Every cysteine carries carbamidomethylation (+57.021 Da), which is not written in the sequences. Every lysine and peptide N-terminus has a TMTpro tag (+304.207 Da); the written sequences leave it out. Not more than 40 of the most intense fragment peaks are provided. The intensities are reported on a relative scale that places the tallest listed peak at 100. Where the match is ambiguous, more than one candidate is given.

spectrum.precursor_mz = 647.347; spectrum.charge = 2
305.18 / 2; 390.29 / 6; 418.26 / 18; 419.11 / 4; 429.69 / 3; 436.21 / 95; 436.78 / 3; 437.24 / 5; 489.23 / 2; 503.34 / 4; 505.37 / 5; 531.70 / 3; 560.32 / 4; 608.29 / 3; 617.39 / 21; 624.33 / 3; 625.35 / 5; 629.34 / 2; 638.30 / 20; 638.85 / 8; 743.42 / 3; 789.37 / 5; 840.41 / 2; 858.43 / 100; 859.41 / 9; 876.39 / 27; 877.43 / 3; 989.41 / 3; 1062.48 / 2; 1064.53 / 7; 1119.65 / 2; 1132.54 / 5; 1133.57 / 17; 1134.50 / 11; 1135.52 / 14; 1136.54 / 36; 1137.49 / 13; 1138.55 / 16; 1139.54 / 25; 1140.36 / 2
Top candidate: ISHTDFGGR
Probability: 99%
PTMs: only the fixed ones
Formula: C50[13C]7H89N15[15N]2O17
Calculated mass: 1292.6798 Da
Matched intensity: 58%
Backbone bonds with an ion: 7 of 8
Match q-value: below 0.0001
Source protein: Alkaline serine exoprotease A (KY5_5185, A0A291QFG7)
Location: 170-178
Taxon: Streptomyces formicae
Neutral mass: 1292.679 Da
Residues the ladder does not order: H3-T4
Peak identities: 858.43: b(5), 436.21: y(4), 876.39: y(8), 638.30: parent-H2O^2+, 418.26: b(1), 390.29: a(1), 505.37: b(2), 789.37: y(7), 625.35: b(3)-NH3, 560.32: b(8)^2+, 503.34: b(6)^2+, 877.43: y(8) isotope, 624.33: b(3)-H2O, 743.42: b(4), 1062.48: b(7), 1119.65: b(8), 840.41: b(5)-H2O

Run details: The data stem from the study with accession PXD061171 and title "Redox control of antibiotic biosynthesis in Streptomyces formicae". Species sampled: Streptomyces formicae. Experimental condition: material: whole-cell biomass; medium: SFM agar; time: 5 days growth. The proteins had been digested by trypsin. Spectra were acquired by CID fragmentation; the instrument was Orbitrap Eclipse. Fragment masses are of low resolution, good to about 0.5 m/z.